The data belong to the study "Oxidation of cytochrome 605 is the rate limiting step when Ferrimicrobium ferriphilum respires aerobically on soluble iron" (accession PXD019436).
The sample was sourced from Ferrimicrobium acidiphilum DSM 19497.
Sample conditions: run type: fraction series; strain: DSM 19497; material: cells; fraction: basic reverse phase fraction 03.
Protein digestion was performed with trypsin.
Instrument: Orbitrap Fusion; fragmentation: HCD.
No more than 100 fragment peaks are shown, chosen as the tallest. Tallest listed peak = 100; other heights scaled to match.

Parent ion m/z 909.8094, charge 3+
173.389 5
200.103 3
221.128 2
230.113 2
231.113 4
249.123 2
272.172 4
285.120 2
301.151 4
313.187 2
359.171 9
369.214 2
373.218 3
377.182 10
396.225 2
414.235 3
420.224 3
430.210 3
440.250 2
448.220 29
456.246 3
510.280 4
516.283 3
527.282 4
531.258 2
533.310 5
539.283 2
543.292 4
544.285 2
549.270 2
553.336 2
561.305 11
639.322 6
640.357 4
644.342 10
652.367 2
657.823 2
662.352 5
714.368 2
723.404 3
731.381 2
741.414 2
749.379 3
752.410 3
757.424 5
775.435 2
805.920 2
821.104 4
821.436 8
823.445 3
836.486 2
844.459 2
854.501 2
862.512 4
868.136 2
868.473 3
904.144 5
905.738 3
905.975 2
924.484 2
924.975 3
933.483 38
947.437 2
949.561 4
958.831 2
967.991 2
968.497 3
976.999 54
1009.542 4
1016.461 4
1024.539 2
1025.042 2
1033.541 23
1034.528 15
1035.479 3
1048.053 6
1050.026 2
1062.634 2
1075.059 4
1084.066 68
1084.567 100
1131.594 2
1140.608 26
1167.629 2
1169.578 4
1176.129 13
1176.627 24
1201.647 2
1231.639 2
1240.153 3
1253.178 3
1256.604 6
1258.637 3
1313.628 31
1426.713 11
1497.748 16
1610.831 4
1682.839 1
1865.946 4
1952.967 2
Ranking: {"FTQAITISPSAIAIGSC[Carbamidomethyl]VSAIEHTPR": "99%"}
Chemical formula: C119H195N33O38S; Calculated mass: 2726.4062 Da; Intensity explained: 83%; Cleavages seen: 20 of 25; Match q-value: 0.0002; Source protein: DUF5666 domain-containing protein (FEAC_27730, A0A0D8FQR7); Location: 83-108; Observed mass: 2726.406 Da; Order not shown by the fragments: F1-T2, P9-A11, V18-S19, P25-R26
Peak labels: 200.103 internal-QA, 221.128 a2, 230.113 internal-TQ, 231.113 b2-H2O, 249.123 b2, 272.172 y2, 301.151 internal-TQA, 313.187 internal-QAI, 359.171 b3-H2O, 369.214 internal-PSAI, 373.218 y3, 377.182 b3, 414.235 internal-TQAI, 420.224 a4, 430.210 b4-H2O, 440.250 internal-PSAIA, 448.220 b4, 510.280 y4, 533.310 a5, 543.292 b5-H2O, 553.336 internal-PSAIAI, 561.305 b5, 639.322 y5, 644.342 b6-H2O, 662.352 b6, 749.379 y14^2, 752.410 y6, 757.424 b7-H2O, 775.435 b7, 805.920 y15^2, 823.445 y7, 844.459 b8-H2O, 904.144 precursor-NH3^3, 924.484 y18-H2O^2, 924.975 y18-NH3^2, 933.483 y18^2, 967.991 y19-H2O^2, 968.497 y19-H2O^2 13C, 976.999 y19^2, 1009.542 y9, 1024.539 y20-H2O^2, 1025.042 y20-H2O^2 13C, 1033.541 y20^2, 1075.059 y21-H2O^2, 1084.066 y21^2, 1084.567 y21^2 13C, 1131.594 y22-H2O^2, 1140.608 y22^2, 1169.578 y10, 1176.129 y23^2, 1176.627 y23^2 13C, 1231.639 y24-NH3^2, 1240.153 y24^2, 1256.604 y11, 1313.628 y12, 1426.713 y13, 1497.748 y14, 1610.831 y15, 1865.946 y18